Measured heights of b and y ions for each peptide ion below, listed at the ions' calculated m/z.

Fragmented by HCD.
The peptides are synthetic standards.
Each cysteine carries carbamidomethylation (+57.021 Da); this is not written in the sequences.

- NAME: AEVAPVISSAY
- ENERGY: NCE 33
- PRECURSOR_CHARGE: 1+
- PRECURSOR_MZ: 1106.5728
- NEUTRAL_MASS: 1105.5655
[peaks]
(182.081, 7%) [y1]
(201.087, 54%) [b2]
(253.118, 7%) [y2]
(300.155, 100%) [b3]
(340.150, 5%) [y3]
(371.193, 51%) [b4]
(427.182, 5%) [y4]
(468.245, 28%) [b5]
(540.266, 6%) [y5]
(567.314, 22%) [b6]
(639.335, 1%) [y6]
(680.398, 6%) [b7]
(736.388, 13%) [y7]
(767.430, 2%) [b8]
(807.425, 2%) [y8]
(854.462, 1%) [b9]
(925.499, 1%) [b10]

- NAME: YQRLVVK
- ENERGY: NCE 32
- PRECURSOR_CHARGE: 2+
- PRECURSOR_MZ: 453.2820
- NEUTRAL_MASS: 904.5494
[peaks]
(147.113, 69%) [y1]
(246.181, 29%) [y2]
(281.161, 8%) [b4²⁺]
(292.129, 4%) [b2]
(330.695, 7%) [b5²⁺]
(345.250, 2%) [y3]
(371.750, 4%) [y6²⁺]
(448.230, 14%) [b3]
(458.334, 2%) [y4]
(561.314, 28%) [b4]
(614.435, 10%) [y5]
(660.383, 100%) [b5]
(742.493, 10%) [y6]
(759.451, 66%) [b6]

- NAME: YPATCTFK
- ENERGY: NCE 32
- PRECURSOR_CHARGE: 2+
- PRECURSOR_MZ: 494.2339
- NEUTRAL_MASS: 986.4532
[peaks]
(147.113, 7%) [y1]
(261.123, 7%) [b2]
(294.181, 5%) [y2]
(332.160, 2%) [b3]
(395.229, 4%) [y3]
(412.702, 100%) [y7²⁺]
(555.260, 8%) [y4]
(656.307, 32%) [y5]
(727.344, 61%) [y6]
(824.397, 44%) [y7]

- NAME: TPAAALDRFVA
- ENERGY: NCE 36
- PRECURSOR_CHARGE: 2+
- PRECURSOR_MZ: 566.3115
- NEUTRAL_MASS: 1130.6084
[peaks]
(189.123, 2%) [y2]
(199.108, 30%) [b2]
(270.145, 27%) [b3]
(341.182, 10%) [b4]
(398.719, 5%) [b8²⁺]
(412.219, 3%) [b5]
(472.253, 2%) [b9²⁺]
(492.293, 19%) [y4]
(515.788, 8%) [y10²⁺]
(607.320, 17%) [y5]
(720.404, 35%) [y6]
(791.441, 66%) [y7]
(796.431, 2%) [b8]
(862.478, 89%) [y8]
(933.515, 100%) [y9]
(943.500, 4%) [b9]
(1030.568, 11%) [y10]

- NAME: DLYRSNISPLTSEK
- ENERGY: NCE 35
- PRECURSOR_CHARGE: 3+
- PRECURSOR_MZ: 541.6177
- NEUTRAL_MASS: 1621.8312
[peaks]
(147.113, 42%) [y1]
(229.118, 24%) [b2]
(276.155, 3%) [y2]
(337.690, 32%) [y6²⁺]
(363.187, 18%) [y3]
(375.182, 6%) [b6²⁺]
(381.206, 8%) [y7²⁺]
(431.725, 4%) [b7²⁺]
(464.235, 36%) [y4]
(475.241, 4%) [b8²⁺]
(538.285, 3%) [y10²⁺]
(548.283, 3%) [b4]
(577.319, 20%) [y5]
(616.336, 3%) [y11²⁺]
(635.315, 7%) [b5]
(674.372, 100%) [y6]
(697.867, 43%) [y12²⁺]
(749.358, 79%) [b6]
(754.409, 3%) [y13²⁺]
(761.404, 29%) [y7]
(862.442, 23%) [b7]
(949.474, 9%) [b8]

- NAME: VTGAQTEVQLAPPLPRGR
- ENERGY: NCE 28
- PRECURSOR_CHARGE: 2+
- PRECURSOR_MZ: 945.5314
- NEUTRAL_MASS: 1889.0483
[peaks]
(175.119, 11%) [y1]
(232.140, 22%) [y2]
(329.182, 7%) [b4]
(485.294, 25%) [y4]
(602.370, 66%) [y11²⁺]
(792.484, 100%) [y7]
(816.963, 9%) [y15²⁺]
(845.473, 31%) [y16²⁺]
(863.521, 22%) [y8]
(895.997, 11%) [y17²⁺]
(914.458, 10%) [b9]
(976.605, 13%) [y9]
(1027.542, 26%) [b10]
(1098.579, 51%) [b11]
(1104.664, 8%) [y10]